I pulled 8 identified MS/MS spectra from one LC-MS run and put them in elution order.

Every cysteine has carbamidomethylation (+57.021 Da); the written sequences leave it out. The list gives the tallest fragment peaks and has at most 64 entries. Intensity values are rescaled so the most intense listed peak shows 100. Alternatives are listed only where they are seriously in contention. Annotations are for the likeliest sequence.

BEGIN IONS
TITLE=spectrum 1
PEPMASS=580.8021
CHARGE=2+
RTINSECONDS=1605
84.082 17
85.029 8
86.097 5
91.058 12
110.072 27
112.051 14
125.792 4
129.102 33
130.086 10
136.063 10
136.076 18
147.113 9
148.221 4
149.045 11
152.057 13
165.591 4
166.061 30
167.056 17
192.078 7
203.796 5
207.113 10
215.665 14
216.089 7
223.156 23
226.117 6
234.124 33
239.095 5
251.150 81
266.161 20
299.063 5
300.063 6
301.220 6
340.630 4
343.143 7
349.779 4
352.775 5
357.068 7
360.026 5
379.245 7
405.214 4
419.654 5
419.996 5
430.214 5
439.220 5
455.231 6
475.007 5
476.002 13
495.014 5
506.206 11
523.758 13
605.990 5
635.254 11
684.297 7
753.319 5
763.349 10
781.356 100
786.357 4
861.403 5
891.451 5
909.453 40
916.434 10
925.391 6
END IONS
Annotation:
* 147.113 = y1
* 439.220 = y3
* 684.297 = y6
* 781.356 = y7
* 909.453 = y8
* 455.231 = y8++
* 523.758 = y9++
* 251.150 = b2
* 379.245 = b3
* 129.102 = y1-H2O
* 130.086 = y1-NH3
* 763.349 = y7-H2O
* 891.451 = y8-H2O
* 223.156 = a2
* 266.161 = internal HK
* 343.143 = internal PGGM
* 506.206 = internal PGGMY
* 635.254 = internal PGGMYE
* 84.082 = K-NH3 immonium
* 86.097 = L/I immonium
* 110.072 = H immonium
* 136.076 = Y immonium
Best candidate: LHKPGGMYEK isolated at M+1 (99%)
Intensity explained: 58%
Bonds covered: 6 of 9
Observed mass: 1159.590 Da (M+1 peak)

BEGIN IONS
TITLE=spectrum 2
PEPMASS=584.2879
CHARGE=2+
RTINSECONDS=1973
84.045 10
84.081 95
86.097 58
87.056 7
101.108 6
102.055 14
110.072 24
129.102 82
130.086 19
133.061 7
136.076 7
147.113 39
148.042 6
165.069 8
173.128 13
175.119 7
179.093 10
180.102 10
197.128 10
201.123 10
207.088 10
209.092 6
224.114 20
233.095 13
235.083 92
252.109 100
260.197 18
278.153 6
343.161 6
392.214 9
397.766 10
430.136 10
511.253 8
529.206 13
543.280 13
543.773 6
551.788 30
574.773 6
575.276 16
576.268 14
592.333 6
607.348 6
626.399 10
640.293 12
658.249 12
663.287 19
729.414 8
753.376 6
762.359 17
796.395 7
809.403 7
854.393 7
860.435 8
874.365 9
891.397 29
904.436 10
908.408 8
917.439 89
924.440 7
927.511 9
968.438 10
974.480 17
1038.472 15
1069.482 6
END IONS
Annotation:
* 147.113 = y1
* 260.197 = y2
* 607.348 = y5
* 809.403 = y7
* 924.440 = y8
* 1038.472 = y9
* 129.102 = y1-H2O
* 130.086 = y1-NH3
* 860.435 = y8-CH4SO
* 974.480 = y9-CH4SO
* 101.108 = a1
* 551.788 = precursor-CH4SO++
* 575.276 = precursor-NH3++
* 84.081 = K-NH3 immonium
* 86.097 = L/I immonium
* 87.056 = N immonium
Best candidate: KNDSDLSM[Oxidation]LK isolated at M+1 (90%)
Intensity explained: 37%
Bonds covered: 6 of 9
Observed mass: 1166.561 Da (M+1 peak)

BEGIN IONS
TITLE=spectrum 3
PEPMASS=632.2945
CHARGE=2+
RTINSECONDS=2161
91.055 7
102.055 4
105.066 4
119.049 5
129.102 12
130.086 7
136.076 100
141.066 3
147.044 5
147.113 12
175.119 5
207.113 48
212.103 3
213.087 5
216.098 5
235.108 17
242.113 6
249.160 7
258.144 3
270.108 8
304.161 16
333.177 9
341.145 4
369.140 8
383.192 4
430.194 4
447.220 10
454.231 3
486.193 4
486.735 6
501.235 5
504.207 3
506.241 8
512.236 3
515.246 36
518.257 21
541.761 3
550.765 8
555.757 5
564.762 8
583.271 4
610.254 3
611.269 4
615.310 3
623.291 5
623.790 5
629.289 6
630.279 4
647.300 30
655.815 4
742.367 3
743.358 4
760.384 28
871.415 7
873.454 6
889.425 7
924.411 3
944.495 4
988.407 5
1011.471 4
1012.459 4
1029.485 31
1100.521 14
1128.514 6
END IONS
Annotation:
* 147.113 = y1
* 333.177 = y3
* 447.220 = y4
* 518.257 = y5
* 647.300 = y6
* 760.384 = y7
* 889.425 = y8
* 486.735 = y9++
* 1029.485 = y10
* 515.246 = y10++
* 1100.521 = y11
* 550.765 = y11++
* 235.108 = b2
* 504.207 = b5
* 129.102 = y1-H2O
* 130.086 = y1-NH3
* 258.144 = y2-H2O
* 430.194 = y4-NH3
* 501.235 = y5-NH3
* 629.289 = y6-H2O
* 630.279 = y6-NH3
* 742.367 = y7-H2O
* 743.358 = y7-NH3
* 871.415 = y8-H2O
* 1011.471 = y10-H2O
* 1012.459 = y10-NH3
* 506.241 = y10-H2O++
* 541.761 = y11-H2O++
* 207.113 = a2
* 623.291 = precursor-H2O++
* 141.066 = internal GT[Dehydrated]
* 212.103 = internal AGT[Dehydrated]
* 213.087 = internal T[Dehydrated]E
* 270.108 = internal GT[Dehydrated]E
* 341.145 = internal AGT[Dehydrated]E
* 383.192 = internal GT[Dehydrated]EL
* 102.055 = E immonium
* 136.076 = Y immonium
* 623.790 = precursor-H2O++ iso1
Best candidate: YAGT[Dehydrated]ELEANGEK (85%)
Precursor error: -2.7 ppm
Intensity explained: 79%
Bonds covered: 10 of 11
Observed mass: 1262.574 Da

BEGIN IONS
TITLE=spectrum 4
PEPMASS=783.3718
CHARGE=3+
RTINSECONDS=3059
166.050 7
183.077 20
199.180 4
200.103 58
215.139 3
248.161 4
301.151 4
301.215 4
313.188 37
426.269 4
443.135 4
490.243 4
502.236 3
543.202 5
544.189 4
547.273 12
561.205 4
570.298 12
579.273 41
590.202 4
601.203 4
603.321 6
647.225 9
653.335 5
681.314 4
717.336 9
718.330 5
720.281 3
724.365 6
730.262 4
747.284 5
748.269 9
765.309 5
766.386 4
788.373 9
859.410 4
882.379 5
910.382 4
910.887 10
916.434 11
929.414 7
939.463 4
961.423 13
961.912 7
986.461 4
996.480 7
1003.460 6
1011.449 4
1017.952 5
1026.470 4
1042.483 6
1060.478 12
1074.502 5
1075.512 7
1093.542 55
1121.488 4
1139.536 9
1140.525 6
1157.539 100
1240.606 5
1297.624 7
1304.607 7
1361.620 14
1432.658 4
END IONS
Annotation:
* 248.161 = y2
* 570.298 = y5
* 717.336 = y6
* 788.373 = y7
* 859.410 = y8
* 916.434 = y9
* 1003.460 = y10
* 502.236 = y10++
* 1060.478 = y11
* 1157.539 = y12
* 579.273 = y12++
* 1304.607 = y13
* 1361.620 = y14
* 681.314 = y14++
* 1432.658 = y15
* 882.379 = y18++
* 910.887 = y19++
* 961.423 = y20++
* 1017.952 = y21++
* 1074.502 = y22++
* 200.103 = b2
* 313.188 = b3
* 426.269 = b4
* 986.461 = b10
* 653.335 = y6-CH4SO
* 939.463 = y10-CH4SO
* 996.480 = y11-CH4SO
* 1042.483 = y11-H2O
* 1093.542 = y12-CH4SO
* 1139.536 = y12-H2O
* 1140.525 = y12-NH3
* 547.273 = y12-CH4SO++
* 1240.606 = y13-CH4SO
* 1297.624 = y14-CH4SO
* 929.414 = y20-CH4SO++
* 183.077 = b2-NH3
* 1026.470 = b11-NH3
* 215.139 = internal LT
Best candidate: AQLLTGCGNAGFPGSGAAM[Oxidation]GHQTK isolated at M+1 (99%)
Intensity explained: 80%
Bonds covered: 17 of 23
Observed mass: 2347.094 Da (M+1 peak)

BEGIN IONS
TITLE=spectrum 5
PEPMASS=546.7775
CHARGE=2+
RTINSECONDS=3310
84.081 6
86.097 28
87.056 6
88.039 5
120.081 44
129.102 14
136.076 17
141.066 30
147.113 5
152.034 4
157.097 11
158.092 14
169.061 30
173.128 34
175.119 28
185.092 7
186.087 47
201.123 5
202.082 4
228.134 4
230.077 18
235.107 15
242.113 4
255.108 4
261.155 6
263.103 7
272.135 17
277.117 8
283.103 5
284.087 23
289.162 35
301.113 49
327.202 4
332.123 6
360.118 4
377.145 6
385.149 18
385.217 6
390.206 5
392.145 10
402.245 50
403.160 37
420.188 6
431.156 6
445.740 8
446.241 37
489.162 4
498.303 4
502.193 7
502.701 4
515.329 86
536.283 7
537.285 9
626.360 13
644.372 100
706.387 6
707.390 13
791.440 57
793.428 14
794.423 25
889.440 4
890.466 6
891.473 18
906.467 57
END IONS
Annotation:
* 175.119 = y1
* 289.162 = y2
* 402.245 = y3
* 515.329 = y4
* 644.372 = y5
* 791.440 = y6
* 906.467 = y7
* 186.087 = b2
* 301.113 = b3
* 272.135 = y2-NH3
* 385.217 = y3-NH3
* 498.303 = y4-NH3
* 626.360 = y5-H2O
* 889.440 = y7-NH3
* 169.061 = b2-NH3
* 283.103 = b3-H2O
* 284.087 = b3-NH3
* 431.156 = b4-NH3
* 158.092 = a2
* 202.082 = internal ND-CO
* 228.134 = internal IN
* 230.077 = internal ND
* 235.107 = internal DF-CO
* 263.103 = internal DF
* 277.117 = internal FE
* 377.145 = internal NDF
* 392.145 = internal DFE
* 86.097 = L/I immonium
* 87.056 = N immonium
* 88.039 = D immonium
* 120.081 = F immonium
Best candidate: ANDFELINR isolated at M+1 (99%)
Intensity explained: 67%
Bonds covered: 7 of 8
Observed mass: 1091.540 Da (M+1 peak)

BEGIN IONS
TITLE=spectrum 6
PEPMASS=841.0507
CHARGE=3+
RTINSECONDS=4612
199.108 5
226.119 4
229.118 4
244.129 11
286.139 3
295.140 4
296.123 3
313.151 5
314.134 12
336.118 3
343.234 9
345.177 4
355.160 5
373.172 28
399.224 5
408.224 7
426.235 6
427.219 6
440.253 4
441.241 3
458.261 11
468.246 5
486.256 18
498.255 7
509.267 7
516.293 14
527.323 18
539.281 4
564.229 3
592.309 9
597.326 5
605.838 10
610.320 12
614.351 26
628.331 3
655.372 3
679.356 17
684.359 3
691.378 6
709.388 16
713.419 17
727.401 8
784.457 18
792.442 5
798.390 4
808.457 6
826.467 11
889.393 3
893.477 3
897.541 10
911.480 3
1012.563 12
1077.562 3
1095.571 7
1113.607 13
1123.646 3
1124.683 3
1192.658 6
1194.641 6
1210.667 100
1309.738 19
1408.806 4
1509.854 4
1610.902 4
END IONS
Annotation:
* 516.293 = y4
* 679.356 = y5
* 792.442 = y6
* 336.118 = b3
* 564.229 = b5
* 889.393 = b8
Best candidate: YDGLDPEVYNGYDNNIYPRPF (90%)
Precursor error: +2.7 ppm
Intensity explained: 8%
Bonds covered: 6 of 20
Observed mass: 2520.130 Da

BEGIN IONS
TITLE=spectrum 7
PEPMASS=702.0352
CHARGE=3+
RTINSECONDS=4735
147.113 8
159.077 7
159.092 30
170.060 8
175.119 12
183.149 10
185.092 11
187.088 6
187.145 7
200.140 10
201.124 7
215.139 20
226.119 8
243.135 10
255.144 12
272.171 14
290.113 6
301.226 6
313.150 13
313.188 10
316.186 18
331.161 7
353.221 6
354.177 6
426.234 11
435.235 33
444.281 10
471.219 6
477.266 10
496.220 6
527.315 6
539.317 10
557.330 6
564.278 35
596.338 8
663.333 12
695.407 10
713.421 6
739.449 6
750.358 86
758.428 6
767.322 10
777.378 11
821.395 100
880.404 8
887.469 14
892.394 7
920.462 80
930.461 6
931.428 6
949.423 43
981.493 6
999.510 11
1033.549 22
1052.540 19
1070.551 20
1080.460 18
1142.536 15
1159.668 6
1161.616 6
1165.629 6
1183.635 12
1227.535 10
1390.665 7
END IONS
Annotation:
* 175.119 = y1
* 272.171 = y2
* 435.235 = y3
* 564.278 = y4
* 750.358 = y5
* 821.395 = y6
* 920.462 = y7
* 1033.549 = y8
* 1161.616 = y10
* 1390.665 = y13
* 159.077 = b2
* 331.161 = b4
* 557.330 = b6
* 713.421 = b8
* 999.510 = b12
* 1070.551 = b13
* 1183.635 = b14
* 255.144 = y2-NH3
* 313.150 = b4-H2O
* 426.234 = b5-H2O
* 539.317 = b6-H2O
* 596.338 = b7-H2O
* 695.407 = b8-H2O
* 981.493 = b12-H2O
* 1052.540 = b13-H2O
* 1165.629 = b14-H2O
* 187.145 = internal TI-CO
* 215.139 = internal TI
* 159.092 = W immonium
Best candidate: TGATILGVGGDGAIVAWEYPR isolated at M+1 (99%)
Intensity explained: 64%
Bonds covered: 14 of 20
Observed mass: 2103.084 Da (M+1 peak)

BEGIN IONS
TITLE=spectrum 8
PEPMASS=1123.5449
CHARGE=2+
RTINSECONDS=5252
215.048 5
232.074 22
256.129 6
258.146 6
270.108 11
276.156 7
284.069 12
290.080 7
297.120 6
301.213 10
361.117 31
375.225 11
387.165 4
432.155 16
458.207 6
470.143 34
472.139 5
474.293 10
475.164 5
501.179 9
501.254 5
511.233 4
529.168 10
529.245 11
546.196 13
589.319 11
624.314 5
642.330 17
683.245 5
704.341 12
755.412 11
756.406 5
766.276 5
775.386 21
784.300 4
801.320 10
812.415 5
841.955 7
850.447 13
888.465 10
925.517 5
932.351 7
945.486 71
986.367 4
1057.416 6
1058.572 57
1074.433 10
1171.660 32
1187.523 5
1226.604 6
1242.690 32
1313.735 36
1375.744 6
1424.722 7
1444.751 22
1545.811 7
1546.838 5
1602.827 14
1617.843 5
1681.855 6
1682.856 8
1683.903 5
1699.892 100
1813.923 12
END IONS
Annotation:
* 276.156 = y2
* 375.225 = y3
* 474.293 = y4
* 589.319 = y5
* 704.341 = y6
* 775.386 = y7
* 888.465 = y8
* 945.486 = y9
* 1058.572 = y10
* 1171.660 = y11
* 1242.690 = y12
* 1313.735 = y13
* 1444.751 = y14
* 1545.811 = y15
* 1602.827 = y16
* 1699.892 = y17
* 850.447 = y17++
* 1813.923 = y18
* 232.074 = b2
* 361.117 = b3
* 432.155 = b4
* 546.196 = b5
* 801.320 = b8
* 932.351 = b9
* 1074.433 = b11
* 1187.523 = b12
* 258.146 = y2-H2O
* 1681.855 = y17-H2O
* 1682.856 = y17-NH3
* 529.168 = b5-NH3
* 683.245 = b7-NH3
* 784.300 = b8-NH3
* 986.367 = b10-NH3
* 1057.416 = b11-NH3
* 256.129 = internal PGT
* 290.080 = internal CE
* 458.207 = internal PGTMA
* 475.164 = internal CEAN
* 529.245 = internal PGTMAA
Best candidate: ACEANPGTMAAIIGLADDVVEK isolated at M+1 (99%)
Intensity explained: 77%
Bonds covered: 19 of 21
Observed mass: 2245.075 Da (M+1 peak)

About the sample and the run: Organism(s): Segatella baroniae B14. Protein extraction, SDS-PAGE, in-gel tryptic digest, STAGE tips; nano-LC (C18, 110 min gradient) on Q Exactive HF-X, label-free quantification with MaxQuant. For digestion, trypsin was used. Fragmentation used: HCD.